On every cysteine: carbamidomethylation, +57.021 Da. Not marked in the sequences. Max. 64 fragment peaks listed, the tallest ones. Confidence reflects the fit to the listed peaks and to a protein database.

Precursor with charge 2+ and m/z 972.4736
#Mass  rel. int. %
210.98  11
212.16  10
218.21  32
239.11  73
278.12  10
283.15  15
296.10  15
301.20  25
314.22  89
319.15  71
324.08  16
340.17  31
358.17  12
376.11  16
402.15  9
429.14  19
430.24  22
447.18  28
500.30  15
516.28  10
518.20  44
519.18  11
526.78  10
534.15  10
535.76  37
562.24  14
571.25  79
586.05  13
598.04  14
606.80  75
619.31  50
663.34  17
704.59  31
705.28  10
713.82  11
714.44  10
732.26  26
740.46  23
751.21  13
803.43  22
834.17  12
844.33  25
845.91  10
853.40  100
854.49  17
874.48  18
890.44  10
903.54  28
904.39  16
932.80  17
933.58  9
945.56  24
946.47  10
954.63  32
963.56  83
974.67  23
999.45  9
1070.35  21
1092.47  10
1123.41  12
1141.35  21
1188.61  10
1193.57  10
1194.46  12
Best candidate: HTHGTGCTFAAALTAQTAK
Estimated confidence: near certain
Mods: only the fixed ones
Theoretical neutral mass: 1942.9319 Da
Error: +0.4 ppm
Intensity explained: 63%
Cleavages seen: 14 of 18
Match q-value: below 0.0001
Protein: Hydroxymethylpyrimidine/phosphomethylpyrimidine kinase (thiD, O31620)
Position in protein: 207-225
Taxon: Bacillus subtilis
Annotation: y2 at 218.21, b2 at 239.11, y3-H2O at 301.20, y3 at 319.15, b3-H2O at 358.17, b3 at 376.11, y4-NH3 at 430.24, y4 at 447.18, b9++ or y5-H2O at 500.30, b5-H2O at 516.28, y5 at 518.20, y5 isotope at 519.18, b5 at 534.15, b10++ at 535.76, b11++ at 571.25, b12++ at 606.80, y6 at 619.31, y7 at 732.26, b7 at 751.21, y8 at 803.43, y17++ at 853.40, y9 at 874.48, y10 at 945.56, y10 isotope at 946.47, precursor-H2O++ at 963.56, b9 at 999.45, b10 at 1070.35, y11 at 1092.47, b11-H2O at 1123.41, b11 at 1141.35, y12 at 1193.57, b12-H2O at 1194.46

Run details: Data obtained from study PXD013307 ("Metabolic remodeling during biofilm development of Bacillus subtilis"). Sampled organism(s): Bacillus subtilis subsp. subtilis NCIB 3610 = ATCC 6051 = DSM 10. Experimental condition: strain: NCIB 3610; material: pellicle biofilm cells; time: 28 h. The protease used was trypsin. The peptide ions were fragmented by HCD. MS2 resolution: low (0.5 m/z tolerance).